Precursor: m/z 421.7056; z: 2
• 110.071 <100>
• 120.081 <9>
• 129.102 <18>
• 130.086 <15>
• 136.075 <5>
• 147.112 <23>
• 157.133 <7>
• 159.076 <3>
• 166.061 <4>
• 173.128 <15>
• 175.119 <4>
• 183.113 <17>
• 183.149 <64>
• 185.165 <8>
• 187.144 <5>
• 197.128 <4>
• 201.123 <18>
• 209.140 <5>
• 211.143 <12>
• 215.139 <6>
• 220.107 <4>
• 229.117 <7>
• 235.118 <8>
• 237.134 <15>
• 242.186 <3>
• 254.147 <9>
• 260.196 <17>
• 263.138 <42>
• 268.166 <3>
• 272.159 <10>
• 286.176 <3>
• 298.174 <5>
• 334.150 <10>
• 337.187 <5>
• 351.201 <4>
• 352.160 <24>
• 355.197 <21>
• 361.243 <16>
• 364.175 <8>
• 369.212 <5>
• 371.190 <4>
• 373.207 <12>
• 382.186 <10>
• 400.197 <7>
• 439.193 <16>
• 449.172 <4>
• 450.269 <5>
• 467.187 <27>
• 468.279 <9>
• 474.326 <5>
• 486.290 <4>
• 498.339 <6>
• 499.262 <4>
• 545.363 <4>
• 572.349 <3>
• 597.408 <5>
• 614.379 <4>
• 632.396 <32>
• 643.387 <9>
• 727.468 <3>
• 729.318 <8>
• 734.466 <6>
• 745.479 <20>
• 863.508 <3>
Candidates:
#1 LDDVHPF	likely, 80%
Neutral mass: 841.397 Da
What each peak is: 110.071 H immonium, 120.081 F immonium, 201.123 a2, 229.117 b2, 263.138 y2, 352.160 int. DVH, 382.186 y3-H2O, 400.197 y3, 467.187 int. DDVH, 499.262 y4, 729.318 y6

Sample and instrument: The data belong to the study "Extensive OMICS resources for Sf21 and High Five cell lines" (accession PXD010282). The study covers Spodoptera frugiperda and Trichoplusia ni. Experimental condition: strain: Sf21; material: cells; extract: tryptic peptides, high pH reversed-phase prefractionated; method: MaxQuant Andromeda peak list, HCD FTMS. Digestion: trypsin. Charge deconvolution was applied to those fragments whose charge was readable.